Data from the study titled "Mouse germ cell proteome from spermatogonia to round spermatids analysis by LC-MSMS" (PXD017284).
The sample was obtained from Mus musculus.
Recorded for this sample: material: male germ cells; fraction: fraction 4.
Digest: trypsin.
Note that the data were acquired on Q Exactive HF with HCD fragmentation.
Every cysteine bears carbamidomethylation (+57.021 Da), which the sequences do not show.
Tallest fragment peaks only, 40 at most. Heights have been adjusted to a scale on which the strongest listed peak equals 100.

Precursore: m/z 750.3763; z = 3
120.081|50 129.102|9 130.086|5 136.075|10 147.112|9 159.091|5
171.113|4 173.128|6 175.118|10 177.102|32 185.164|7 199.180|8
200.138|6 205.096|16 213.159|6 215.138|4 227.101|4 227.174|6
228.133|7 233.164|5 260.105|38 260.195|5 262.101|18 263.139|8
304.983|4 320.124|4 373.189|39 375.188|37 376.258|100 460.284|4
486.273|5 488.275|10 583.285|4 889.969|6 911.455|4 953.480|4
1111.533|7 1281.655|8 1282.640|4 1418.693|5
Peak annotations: 120.081 is Imm-F | 129.102 is y1-H2O | 130.086 is y1-NH3 | 136.075 is Imm-Y | 147.112 is y1 | 177.102 is a2 | 205.096 is b2 | 260.195 is y2 | 583.285 is y4 | 911.455 is y7 | 1111.533 is y9 | 1281.655 is y11 | 1418.693 is y12
Candidate: GFSPESLIHGIAESQLCYIK 90%
Modifications: only the fixed ones | Formula: C101H157N25O31S | Calculated monoisotopic mass: 2248.1198 Da | Share of listed intensity explained: 31% | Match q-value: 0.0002 | Organism: Mus musculus | Residues the ladder does not order: G1-F2, S3-I8, G10-I11, A12-E13, S14-L16, C17-Y18